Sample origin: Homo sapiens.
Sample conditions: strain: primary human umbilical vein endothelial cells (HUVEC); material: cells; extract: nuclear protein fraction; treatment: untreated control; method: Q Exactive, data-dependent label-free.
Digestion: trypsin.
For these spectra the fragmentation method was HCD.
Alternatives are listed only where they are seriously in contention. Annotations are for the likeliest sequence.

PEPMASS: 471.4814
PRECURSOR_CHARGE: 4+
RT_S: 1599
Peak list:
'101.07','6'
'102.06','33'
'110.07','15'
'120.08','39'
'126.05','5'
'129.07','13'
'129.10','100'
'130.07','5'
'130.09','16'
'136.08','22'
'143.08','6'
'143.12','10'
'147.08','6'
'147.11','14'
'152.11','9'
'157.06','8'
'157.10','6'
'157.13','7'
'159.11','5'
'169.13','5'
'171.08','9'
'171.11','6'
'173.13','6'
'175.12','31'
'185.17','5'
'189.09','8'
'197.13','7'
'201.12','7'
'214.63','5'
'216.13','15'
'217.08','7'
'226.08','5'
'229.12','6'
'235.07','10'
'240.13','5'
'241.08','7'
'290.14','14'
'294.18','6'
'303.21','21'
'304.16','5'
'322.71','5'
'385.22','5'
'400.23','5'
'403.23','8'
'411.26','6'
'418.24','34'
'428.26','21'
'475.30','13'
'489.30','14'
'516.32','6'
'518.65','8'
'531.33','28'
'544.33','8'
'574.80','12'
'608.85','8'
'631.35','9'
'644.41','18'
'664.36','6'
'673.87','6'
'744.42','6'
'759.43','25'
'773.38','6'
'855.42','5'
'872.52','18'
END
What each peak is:
* 102.06 = imm. E
* 129.10 = y1-H2O
* 130.09 = y1-NH3
* 147.11 = y1
* 152.11 = y2++
* 171.08 = b2-CH4SO
* 235.07 = b2
* 303.21 = y2
* 322.71 = y5++
* 385.22 = int LDR
* 400.23 = y3-H2O
* 418.24 = y3
* 531.33 = y4
* 544.33 = y9++
* 608.85 = y10++
* 644.41 = y5
* 664.36 = y11-H2O++
* 759.43 = y6
* 872.52 = y7
Best match: M(ox)SSSEEESKIDLLDRK (prob. 0.99)
Mods: oxidation on M1
Formula: C76H131N21O32S
Theoretical neutral mass: 1881.8990 Da
Explained intensity: 47%
Protein match: Tyrosine--tRNA ligase, cytoplasmic (YARS1, P54577)
Residues: 223-238
Measured neutral mass: 1881.896 Da
Order taken from the database: M1-S2, S3-E6, S8-K9